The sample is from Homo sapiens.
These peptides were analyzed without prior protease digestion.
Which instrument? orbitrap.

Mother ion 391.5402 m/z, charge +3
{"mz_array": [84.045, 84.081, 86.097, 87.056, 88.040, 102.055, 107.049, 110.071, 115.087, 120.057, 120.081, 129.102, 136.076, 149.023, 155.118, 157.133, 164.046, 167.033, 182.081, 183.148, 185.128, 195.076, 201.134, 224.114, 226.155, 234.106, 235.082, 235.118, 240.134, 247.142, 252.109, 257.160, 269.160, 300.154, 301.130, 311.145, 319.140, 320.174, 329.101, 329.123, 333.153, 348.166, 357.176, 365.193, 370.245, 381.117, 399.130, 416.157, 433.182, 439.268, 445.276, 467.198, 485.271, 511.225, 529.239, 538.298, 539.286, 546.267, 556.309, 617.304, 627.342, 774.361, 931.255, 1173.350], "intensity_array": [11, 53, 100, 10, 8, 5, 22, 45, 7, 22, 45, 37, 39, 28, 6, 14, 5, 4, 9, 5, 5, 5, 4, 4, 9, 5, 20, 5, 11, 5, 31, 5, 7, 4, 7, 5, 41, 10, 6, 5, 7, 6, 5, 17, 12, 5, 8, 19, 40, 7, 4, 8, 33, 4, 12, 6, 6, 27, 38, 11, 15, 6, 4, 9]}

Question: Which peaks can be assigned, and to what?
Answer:
m/z 182.081: y1
m/z 319.140: y2
m/z 433.182: y3
m/z 546.267: y4
m/z 617.304: y5
m/z 257.160: b2
m/z 370.245: b3
m/z 485.271: b4
m/z 556.309: b5
m/z 627.342: b6
m/z 301.130: y2-H2O
m/z 416.157: y3-NH3
m/z 529.239: y4-NH3
m/z 240.134: b2-NH3
m/z 120.081: b2-H2O++
m/z 538.298: b5-H2O
m/z 539.286: b5-NH3
m/z 157.133: int(AI-CO)
m/z 185.128: int(AI)
m/z 224.114: int(NH-CO)
m/z 252.109: int(NH)
m/z 300.154: int(LDA)
m/z 357.176: int(QLD)
m/z 365.193: int(INH)
m/z 84.045: immonium Q-NH3
m/z 84.081: immonium K-NH3
m/z 86.097: immonium L/I
m/z 87.056: immonium N
m/z 88.040: immonium D
m/z 110.071: immonium H
m/z 136.076: immonium Y

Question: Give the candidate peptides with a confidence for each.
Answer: KQLDAAINHY
Estimated confidence: 99%

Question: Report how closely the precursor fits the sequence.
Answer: +0.2 ppm, based on a calculated m/z of 391.5401.

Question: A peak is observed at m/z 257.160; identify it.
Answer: What appears at m/z 257.160 is b2, namely the first 2 residues (KQ), charge 1+.